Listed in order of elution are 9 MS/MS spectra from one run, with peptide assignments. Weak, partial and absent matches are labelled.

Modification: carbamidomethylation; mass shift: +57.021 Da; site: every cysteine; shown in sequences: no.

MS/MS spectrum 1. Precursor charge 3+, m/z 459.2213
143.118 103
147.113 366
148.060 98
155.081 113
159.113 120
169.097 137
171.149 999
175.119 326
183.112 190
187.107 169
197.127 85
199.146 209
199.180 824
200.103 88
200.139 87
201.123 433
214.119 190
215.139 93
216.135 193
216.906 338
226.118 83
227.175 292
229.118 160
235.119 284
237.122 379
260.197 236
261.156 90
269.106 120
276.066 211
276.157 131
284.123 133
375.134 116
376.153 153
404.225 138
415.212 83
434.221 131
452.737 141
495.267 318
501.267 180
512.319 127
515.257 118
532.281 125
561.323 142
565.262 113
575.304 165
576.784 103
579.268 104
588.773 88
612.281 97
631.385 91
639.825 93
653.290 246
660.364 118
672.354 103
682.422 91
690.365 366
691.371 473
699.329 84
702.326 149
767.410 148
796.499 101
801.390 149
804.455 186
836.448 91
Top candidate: VCDPHMNVYLK [probable]
Annotation: y1 at 147.113, y2 at 260.197, y8++ at 501.267, y6 at 767.410, y7++ at 452.737, b3 at 375.134

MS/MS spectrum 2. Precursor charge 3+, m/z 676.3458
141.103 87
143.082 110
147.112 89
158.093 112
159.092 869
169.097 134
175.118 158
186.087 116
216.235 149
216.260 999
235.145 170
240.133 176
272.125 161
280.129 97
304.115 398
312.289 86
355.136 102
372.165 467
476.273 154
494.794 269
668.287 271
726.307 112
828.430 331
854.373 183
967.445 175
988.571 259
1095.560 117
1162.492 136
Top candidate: NAWPEASPADPGGRPHLVR [possible]
Annotation: imm(W) at 159.092, b3 at 372.165, y16++ at 828.430, y9++ at 494.794, y9 at 988.571, y1 at 175.118, int(PA) at 169.097, b2 at 186.087, a2 at 158.093, b3-NH3 at 355.136, int(PA-CO) at 141.103

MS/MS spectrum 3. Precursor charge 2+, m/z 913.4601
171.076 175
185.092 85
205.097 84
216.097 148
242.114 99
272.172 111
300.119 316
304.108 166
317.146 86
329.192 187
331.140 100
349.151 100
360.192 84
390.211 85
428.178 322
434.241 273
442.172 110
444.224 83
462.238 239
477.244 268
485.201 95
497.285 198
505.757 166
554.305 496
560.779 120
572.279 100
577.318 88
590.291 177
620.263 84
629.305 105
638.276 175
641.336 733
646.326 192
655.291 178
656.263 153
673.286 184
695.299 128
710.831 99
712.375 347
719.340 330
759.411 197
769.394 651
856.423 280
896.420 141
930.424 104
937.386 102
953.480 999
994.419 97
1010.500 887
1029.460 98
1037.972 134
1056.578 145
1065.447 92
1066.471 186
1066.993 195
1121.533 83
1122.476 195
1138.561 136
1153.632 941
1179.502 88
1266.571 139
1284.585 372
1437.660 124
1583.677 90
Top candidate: SQASGNQPPSILGQAGSAR [probable]
Annotation: y12 at 1153.632, y8 at 759.411, y7 at 646.326, b7 at 673.286, b7-NH3 at 656.263, b2 at 216.097, y11 at 1056.578, y7-NH3 at 629.305, y6-NH3 at 572.279, y12++ at 577.318, y4 at 390.211, y5-NH3 at 444.224

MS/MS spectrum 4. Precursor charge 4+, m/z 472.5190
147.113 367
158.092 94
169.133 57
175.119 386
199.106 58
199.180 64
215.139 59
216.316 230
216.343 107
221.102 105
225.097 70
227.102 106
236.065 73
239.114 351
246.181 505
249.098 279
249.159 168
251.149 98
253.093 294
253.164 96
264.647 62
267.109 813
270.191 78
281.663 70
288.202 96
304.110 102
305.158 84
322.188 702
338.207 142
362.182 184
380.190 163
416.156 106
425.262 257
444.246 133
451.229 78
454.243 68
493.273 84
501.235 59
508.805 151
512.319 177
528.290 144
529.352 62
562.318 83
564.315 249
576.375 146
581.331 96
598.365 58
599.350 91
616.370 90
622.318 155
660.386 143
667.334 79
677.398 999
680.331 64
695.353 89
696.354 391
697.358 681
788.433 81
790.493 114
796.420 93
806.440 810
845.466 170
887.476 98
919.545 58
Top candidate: LRLESQGSPETLTSLKK [probable]
Annotation: y1 at 147.113, b4 at 512.319, y9++ at 508.805, y5 at 576.375, y16++++ at 444.246, y7 at 790.493, y16++ at 887.476, b5-H2O at 581.331, b2-NH3 at 253.164, b5 at 599.350, b2 at 270.191, y8 at 919.545
Probable second peptide in the scan: HELIEFR/2 at m/z 472.25, with y1 at 175.119, b2 at 267.109, y2 at 322.188, b3 at 380.190, y3 at 451.229, b4 at 493.273, y4 at 564.315, b5 at 622.318, y5 at 677.398, y6 at 806.440

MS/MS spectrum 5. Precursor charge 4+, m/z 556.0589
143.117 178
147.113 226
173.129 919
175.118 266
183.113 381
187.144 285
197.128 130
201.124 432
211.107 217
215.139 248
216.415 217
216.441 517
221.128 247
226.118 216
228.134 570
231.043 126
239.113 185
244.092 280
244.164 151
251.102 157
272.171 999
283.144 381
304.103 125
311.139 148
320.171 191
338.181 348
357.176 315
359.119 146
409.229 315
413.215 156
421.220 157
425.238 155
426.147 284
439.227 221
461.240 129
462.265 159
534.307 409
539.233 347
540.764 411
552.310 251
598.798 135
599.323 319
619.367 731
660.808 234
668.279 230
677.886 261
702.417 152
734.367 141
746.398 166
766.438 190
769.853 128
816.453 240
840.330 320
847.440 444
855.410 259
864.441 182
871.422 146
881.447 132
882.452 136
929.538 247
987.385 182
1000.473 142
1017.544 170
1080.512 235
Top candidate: INLKPSYLIVPQTGFHHEK [probable]
Annotation: b2 at 228.134, y9++ at 540.764, y7 at 855.410, b8 at 929.538, b7 at 816.453, y9 at 1080.512, y1 at 147.113, b2-NH3 at 211.107, y3 at 413.215

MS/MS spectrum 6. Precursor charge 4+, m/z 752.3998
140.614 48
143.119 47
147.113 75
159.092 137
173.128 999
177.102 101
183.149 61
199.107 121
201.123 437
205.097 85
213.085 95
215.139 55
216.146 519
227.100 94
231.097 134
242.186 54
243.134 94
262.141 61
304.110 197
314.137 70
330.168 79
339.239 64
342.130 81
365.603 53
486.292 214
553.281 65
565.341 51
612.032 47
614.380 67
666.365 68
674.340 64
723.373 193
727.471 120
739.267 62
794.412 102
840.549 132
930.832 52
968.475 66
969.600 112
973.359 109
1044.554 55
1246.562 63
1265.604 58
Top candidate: SLETETPEPLKPTEEENLEILKPLEK [probable]
Annotation: a2 at 173.128, b2 at 201.123, y4 at 486.292, int(ET) at 231.097, y7 at 840.549, int(TP) at 199.107, y6 at 727.471, y8 at 969.600, int(ET-H2O) at 213.085, int(LE) at 243.134, b3 at 330.168, y1 at 147.113, y5 at 614.380, int(PLK) at 339.239, int(LE-CO) at 215.139, int(LK) at 242.186

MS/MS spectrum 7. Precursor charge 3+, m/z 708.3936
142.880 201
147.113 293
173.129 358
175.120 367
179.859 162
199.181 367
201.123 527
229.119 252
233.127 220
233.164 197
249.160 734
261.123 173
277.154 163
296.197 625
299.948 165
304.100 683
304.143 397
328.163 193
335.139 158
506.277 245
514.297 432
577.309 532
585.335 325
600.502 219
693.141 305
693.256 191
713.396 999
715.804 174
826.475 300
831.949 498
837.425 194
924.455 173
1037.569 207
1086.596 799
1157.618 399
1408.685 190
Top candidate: ISLFPGTHLAPYLGAAPLER [probable]
Annotation: y7 at 713.396, y10 at 1086.596, int(YL-CO) at 249.160, b3-H2O at 296.197, int(PGTHLA) at 577.309, b2 at 201.123, y16++ at 831.949, y4 at 514.297, y11 at 1157.618, y1 at 175.120, a2 at 173.129, y5 at 585.335, y8 at 826.475, int(PY-CO) at 233.127, b10 at 1037.569, int(PY) at 261.123, int(YL) at 277.154

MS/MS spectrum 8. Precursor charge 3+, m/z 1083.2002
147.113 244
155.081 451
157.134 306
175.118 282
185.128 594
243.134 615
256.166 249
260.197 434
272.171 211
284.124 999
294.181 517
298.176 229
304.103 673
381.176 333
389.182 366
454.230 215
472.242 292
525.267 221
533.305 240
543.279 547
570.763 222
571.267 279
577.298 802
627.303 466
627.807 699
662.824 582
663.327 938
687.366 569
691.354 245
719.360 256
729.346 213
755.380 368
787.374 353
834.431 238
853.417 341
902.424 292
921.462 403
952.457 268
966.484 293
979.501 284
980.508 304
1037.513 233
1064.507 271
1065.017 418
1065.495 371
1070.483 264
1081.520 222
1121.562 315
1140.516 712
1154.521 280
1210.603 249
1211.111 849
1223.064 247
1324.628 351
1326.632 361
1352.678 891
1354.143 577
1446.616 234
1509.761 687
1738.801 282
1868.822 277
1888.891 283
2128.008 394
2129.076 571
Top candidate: FNVLHWHIVDDQSFPYQSISFPELSNK [possible]
Annotation: y13 at 1509.761, y6 at 687.366, y8 at 921.462, y13++ at 755.380, b13-H2O++ at 787.374, y10 at 1121.562, b14 at 1738.801, y1 at 147.113, y7 at 834.431

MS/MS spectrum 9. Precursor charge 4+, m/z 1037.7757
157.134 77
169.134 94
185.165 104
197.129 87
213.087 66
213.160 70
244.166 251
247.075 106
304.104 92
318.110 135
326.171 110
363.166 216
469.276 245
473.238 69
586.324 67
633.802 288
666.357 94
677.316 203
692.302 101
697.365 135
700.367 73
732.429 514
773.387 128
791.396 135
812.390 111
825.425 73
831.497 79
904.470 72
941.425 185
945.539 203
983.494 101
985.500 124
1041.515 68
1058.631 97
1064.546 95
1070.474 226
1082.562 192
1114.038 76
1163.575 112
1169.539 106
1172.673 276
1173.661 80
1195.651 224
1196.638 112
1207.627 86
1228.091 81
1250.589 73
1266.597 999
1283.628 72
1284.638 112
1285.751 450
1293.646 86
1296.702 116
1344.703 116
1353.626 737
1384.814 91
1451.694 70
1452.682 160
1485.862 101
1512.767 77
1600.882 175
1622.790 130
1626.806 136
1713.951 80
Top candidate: ALNEFHLGTVLTTDNPDLFINSIGLVSPVEEDNNPQPK [confident]
Annotation: y11 at 1266.597, y12 at 1353.626, y11++ at 633.802, y2 at 244.166, y4 at 469.276, y9 at 1070.474, b11 at 1195.651, y12++ at 677.316, b10 at 1082.562, y8 at 941.425, y13 at 1452.682, b15 at 1626.806, y6 at 697.365, y15 at 1622.790, b12 at 1296.702, y7 at 812.390, int(PDL) at 326.171, y10 at 1169.539, int(VL-CO) at 185.165, b9 at 983.494, b10-H2O at 1064.546, int(PV-CO) at 169.134, int(PV) at 197.129, a2 at 157.134, b14 at 1512.767, int(PDLFIN) at 700.367, b7 at 825.425, int(VL) at 213.160, int(PDLF) at 473.238, b19-NH3++ at 1041.515, int(PDLFI) at 586.324, int(PD) at 213.087
Probable second peptide in the scan: AYQIDTVINLNVPFEVIK/2 at m/z 1038.57, with b3 at 363.166, y6 at 732.429, b7 at 791.396, y7 at 831.497, b8 at 904.470, y8 at 945.539, y10 at 1172.673, y11 at 1285.751, y12 at 1384.814, y13 at 1485.862, y14 at 1600.882

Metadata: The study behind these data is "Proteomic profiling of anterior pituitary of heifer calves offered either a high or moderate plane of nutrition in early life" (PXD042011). Material from Bos taurus was analysed. Experimental condition: material: anterior pituitary; treatment: high plane of nutrition; time: 21 weeks of age. The digesting enzyme was trypsin. Fragment spectra were generated by HCD and measured on Q Exactive HF.